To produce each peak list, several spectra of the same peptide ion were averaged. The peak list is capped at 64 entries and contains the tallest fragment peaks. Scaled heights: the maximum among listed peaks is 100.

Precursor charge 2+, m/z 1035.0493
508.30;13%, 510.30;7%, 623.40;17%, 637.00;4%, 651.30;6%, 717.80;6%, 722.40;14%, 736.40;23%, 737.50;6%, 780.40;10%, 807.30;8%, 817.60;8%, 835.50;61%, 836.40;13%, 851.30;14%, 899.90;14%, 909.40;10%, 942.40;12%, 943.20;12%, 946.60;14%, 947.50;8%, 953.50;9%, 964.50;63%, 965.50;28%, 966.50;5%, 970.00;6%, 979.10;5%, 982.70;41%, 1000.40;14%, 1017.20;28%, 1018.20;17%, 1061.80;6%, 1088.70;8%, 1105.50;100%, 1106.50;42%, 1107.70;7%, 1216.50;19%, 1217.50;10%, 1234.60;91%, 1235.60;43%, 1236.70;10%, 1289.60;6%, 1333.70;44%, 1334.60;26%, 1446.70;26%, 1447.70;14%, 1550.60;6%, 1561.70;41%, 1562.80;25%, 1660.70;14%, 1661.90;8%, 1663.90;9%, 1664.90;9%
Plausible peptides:
1) IASHVDLVEPVENFISTAK	0.99
Molecular formula: C93H149N23O30
Calculated mass: 2068.0841 Da
Explained intensity: 75%
Source protein: Alpha N-terminal protein methyltransferase 1 (tae1, O13748)
Location: 78-96
Residues whose order the peaks leave open: I1-S3, P10-V11, N13-F14, S16-K19
Annotated peaks: {"y7": 780.40, "y8": 909.40, "y10": 1105.50, "y11": 1234.60, "y12": 1333.70, "y13": 1446.70, "y14": 1561.70, "y15": 1660.70, "y16 2+": 899.90, "b5": 508.30, "b6": 623.40, "b7": 736.40, "b8": 835.50, "b9": 964.50, "b12": 1289.60, "b14": 1550.60, "b15": 1663.90, "b8-H2O": 817.60, "b9-H2O": 946.60, "a8": 807.30, "b7 isotope": 737.50, "b8 isotope": 836.40, "b9-H2O isotope": 947.50, "b9 isotope": 965.50, "y10 isotope": 1106.50, "y11 isotope": 1235.60, "y12 isotope": 1334.60, "y13 isotope": 1447.70, "y14 isotope": 1562.80, "b15 isotope": 1664.90}

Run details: In terms of species, the sample is from Schizosaccharomyces pombe. The spectra were recorded with CID fragmentation. Fragment masses are of low resolution, good to about 0.5 m/z.